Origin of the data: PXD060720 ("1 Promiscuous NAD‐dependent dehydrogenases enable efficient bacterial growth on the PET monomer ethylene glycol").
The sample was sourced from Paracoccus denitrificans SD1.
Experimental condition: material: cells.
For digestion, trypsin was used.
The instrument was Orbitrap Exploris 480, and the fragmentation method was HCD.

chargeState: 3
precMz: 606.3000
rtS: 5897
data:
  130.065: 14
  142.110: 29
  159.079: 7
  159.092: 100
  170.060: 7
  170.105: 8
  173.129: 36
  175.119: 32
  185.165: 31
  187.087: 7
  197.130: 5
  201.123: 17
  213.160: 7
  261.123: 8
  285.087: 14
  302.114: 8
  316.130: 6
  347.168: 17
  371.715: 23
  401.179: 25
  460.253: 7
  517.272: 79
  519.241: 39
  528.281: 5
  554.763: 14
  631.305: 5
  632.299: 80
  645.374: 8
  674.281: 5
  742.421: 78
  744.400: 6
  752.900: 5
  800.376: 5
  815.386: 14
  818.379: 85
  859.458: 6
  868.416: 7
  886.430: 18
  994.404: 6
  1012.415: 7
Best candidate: LVWETADAIWDGLGDR
Certainty: 99%
Not ruled out: -
Mods: none | Molecular formula: C82H121N21O26 | Monoisotopic mass: 1815.8792 Da | Explained intensity: 60% | Cleavages seen: 10 of 15 | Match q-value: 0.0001 | Species: Paracoccus denitrificans
Fragment matches: immonium W (159.092), y1 (175.119), a2 (185.165), b2 (213.160), internal-WD (302.114), internal-WE (316.130), y3 (347.168), y7-NH3²⁺ (401.179), y4 (460.253), y5 (517.272), b4 (528.281), y6 (632.299), y7-H2O (800.376), b7 (815.386), y7 (818.379), b8-H2O (868.416), b8 (886.430)